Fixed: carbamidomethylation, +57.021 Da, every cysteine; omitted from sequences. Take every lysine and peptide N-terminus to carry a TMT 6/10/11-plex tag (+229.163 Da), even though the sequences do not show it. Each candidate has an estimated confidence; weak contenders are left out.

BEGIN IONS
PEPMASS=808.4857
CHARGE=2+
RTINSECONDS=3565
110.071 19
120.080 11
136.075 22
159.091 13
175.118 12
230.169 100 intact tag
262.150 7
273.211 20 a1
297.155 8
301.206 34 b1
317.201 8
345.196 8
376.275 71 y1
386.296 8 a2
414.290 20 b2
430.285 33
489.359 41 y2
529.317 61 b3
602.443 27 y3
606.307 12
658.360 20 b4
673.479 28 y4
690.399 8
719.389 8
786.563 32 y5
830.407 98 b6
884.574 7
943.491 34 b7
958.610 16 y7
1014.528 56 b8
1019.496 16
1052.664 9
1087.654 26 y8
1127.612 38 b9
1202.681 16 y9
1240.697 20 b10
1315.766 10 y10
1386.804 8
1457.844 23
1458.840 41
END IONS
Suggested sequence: ALDEGDIALLK, 99%
Theoretical neutral mass: 1614.9598 Da
Matched intensity: 74%
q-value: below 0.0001
Protein: 26S proteasome regulatory subunit 7 (Psmc2, P46471)
Position in protein: 24-34
Observed mass: 1614.957 Da

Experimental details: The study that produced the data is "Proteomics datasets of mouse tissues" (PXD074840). Organism: Mus musculus. Sample conditions: strain: C57BL/6N; sex: male and female mixed in TMT set. The digestion used trypsin. The peptide ions were fragmented by HCD; the mass spectrometer was Orbitrap Exploris 240.